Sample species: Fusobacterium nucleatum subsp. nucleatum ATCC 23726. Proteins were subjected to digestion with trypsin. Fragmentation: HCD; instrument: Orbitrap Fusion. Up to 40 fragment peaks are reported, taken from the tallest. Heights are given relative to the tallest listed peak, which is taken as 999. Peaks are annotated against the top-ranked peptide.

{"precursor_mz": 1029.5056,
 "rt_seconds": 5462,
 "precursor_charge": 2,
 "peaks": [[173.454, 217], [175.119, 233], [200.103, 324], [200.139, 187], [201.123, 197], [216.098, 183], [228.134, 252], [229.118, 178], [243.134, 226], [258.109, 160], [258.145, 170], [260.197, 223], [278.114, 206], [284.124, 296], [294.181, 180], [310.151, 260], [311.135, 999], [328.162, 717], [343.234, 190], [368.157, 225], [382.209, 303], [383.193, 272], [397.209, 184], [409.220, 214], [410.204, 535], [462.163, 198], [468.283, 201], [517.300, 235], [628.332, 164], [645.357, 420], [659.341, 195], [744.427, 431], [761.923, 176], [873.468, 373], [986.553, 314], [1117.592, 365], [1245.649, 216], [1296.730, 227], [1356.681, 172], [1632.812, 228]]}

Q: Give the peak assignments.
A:
b3 311.14
b4 410.20
y6 744.43
y5 645.36
y7 873.47
y9 1117.59
AQ internal 200.10
y8 986.55
a4 382.21
QV internal 228.13
y4 517.30
LE internal 243.13
y2 260.20
y10 1245.65
EV-CO internal 201.12
QV-CO internal 200.14
EV internal 229.12
y11-NH3 1356.68
y5-NH3 628.33
QE internal 258.11

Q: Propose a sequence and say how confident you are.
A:
- (-17.03)-QAQVM(+15.99)QQQMLEVQEQLK	0.99

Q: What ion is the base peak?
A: The peak at m/z 311.135 is assigned to b3, which represents the first 3 residues (QAQ), charge 1+.

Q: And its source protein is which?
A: Nucleoid-associated protein HMPREF0397_1747 (HMPREF0397_1747, D5REW2), residues 21 to 37.